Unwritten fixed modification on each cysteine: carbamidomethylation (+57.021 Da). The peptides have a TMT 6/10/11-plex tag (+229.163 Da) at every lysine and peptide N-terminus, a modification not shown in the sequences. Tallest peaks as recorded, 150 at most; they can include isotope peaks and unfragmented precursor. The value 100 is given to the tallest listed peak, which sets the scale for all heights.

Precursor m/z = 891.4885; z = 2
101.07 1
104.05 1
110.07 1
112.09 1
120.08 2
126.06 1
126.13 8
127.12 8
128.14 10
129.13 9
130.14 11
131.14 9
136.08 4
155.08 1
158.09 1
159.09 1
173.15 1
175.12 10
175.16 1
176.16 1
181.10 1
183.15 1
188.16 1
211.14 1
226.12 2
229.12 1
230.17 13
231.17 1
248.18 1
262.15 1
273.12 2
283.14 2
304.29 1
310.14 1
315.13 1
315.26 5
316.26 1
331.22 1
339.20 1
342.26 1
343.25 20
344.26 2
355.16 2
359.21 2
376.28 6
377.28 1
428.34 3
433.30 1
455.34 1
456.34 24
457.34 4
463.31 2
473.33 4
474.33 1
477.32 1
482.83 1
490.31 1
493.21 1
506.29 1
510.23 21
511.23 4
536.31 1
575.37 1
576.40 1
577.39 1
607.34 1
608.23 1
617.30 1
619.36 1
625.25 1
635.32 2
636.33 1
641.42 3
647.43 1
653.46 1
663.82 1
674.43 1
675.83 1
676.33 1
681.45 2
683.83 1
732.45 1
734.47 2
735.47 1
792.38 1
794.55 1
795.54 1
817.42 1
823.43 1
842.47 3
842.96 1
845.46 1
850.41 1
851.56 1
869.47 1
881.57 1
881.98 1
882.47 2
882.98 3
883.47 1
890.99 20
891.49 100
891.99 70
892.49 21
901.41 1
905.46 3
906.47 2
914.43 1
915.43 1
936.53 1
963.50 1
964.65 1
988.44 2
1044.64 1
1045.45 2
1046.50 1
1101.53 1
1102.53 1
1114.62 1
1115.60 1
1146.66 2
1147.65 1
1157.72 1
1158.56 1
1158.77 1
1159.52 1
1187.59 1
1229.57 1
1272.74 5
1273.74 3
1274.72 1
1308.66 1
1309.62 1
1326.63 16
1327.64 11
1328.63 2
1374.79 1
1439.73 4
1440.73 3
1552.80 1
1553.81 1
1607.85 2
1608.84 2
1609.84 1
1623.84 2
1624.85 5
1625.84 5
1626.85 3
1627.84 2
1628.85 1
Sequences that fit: {"LLPQLSYLDGYDR": "firm, 99%"}
Elemental formula: C79[13C]4H129N18[15N]O24; Calculated monoisotopic mass: 1780.9562 Da; Precursor error: +3.5 ppm; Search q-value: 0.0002; Source protein: Acidic leucine-rich nuclear phosphoprotein 32 family member B (Anp32b, Q9EST6); Residues: 138-150; Neutral mass: 1780.962 Da; Stretches of unproven order: G10-D12
Annotation: 101.07 = Q immonium, 112.09 = R-NH3 immonium, 126.13 = reporter, 127.12 = reporter, 128.14 = reporter, 129.13 = reporter, 130.14 = reporter, 131.14 = reporter, 136.08 = Y immonium, 158.09 = y_1-NH3, 175.12 = y_1, 183.15 = int(LP-CO), 211.14 = int(LP), 226.12 = int(PQ), 229.12 = int(LD), 230.17 = tag ion, 231.17 = tag ion+i, 273.12 = y_2-NH3, 315.26 = a_1, 316.26 = a_1+i, 339.20 = int(LPQ), 343.25 = b_1, 344.26 = b_1+i, 428.34 = a_2, 456.34 = b_2, 457.34 = b_2+i, 493.21 = y_4-NH3, 510.23 = y_4, 511.23 = y_4+i, 608.23 = y_5-NH3, 625.25 = y_5, 653.46 = a_4, 663.82 = y_11²⁺, 681.45 = b_4, 794.55 = b_5, 881.57 = b_6, 882.47 = precursor-H2O²⁺, 882.98 = precursor-NH3²⁺, 891.49 = precursor²⁺, 891.99 = precursor²⁺+i, 892.49 = precursor²⁺+2i, 901.41 = y_7, 988.44 = y_8, 1044.64 = b_7, 1101.53 = y_9, 1102.53 = y_9+i, 1157.72 = b_8, 1229.57 = y_10, 1272.74 = b_9, 1273.74 = b_9+i, 1309.62 = y_11-NH3, 1326.63 = y_11, 1327.64 = y_11+i, 1328.63 = y_11+2i, 1439.73 = y_12, 1440.73 = y_12+i, 1607.85 = b_12, 1608.84 = b_12+i, 1609.84 = b_12+2i
Probable second peptide in the scan: EFEPLLNWM[+15.9949]K/2 at m/z 890.99, with 376.28 = y_1, 506.29 = b_2, 635.32 = b_3, 823.43 = y_4, 845.46 = b_5, 1146.66 = y_7

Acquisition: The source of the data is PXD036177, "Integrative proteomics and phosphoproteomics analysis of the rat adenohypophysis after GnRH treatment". Material from Rattus norvegicus was analysed. The sample: material: adenohypophysis; multiplexed conditions: negative control and GnRH (gonadorelin) treated. Enzyme: trypsin. The measurements used Q Exactive HF as the mass spectrometer and HCD for fragmentation.